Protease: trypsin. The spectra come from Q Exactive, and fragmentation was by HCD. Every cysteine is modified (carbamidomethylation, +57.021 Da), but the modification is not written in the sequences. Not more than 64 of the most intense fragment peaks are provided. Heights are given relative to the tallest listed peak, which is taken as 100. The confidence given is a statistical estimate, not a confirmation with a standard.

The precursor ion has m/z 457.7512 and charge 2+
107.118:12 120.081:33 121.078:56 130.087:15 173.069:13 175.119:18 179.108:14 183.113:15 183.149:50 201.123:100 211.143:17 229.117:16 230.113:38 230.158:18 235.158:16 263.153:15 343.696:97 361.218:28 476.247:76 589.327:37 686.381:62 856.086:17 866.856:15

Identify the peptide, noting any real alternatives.
1. DLPLDVSR [99%]

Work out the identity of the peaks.
175.119 (y1+), 361.218 (y3+), 476.247 (y4+), 589.327 (y5+), 686.381 (y6+), 343.696 (y6++), 229.117 (b2+), 230.113 (y4-NH3++), 201.123 (a2+), 183.149 (internal-LP-CO), 211.143 (internal-LP)

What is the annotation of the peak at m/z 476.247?
You are looking at y4+ at m/z 476.247, which corresponds to the last 4 residues (DVSR), charge 1+.

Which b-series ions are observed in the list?
b2.

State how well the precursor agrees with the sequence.
Error +1.0 ppm vs. calculated m/z 457.7507.

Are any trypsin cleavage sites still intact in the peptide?
The peptide contains none.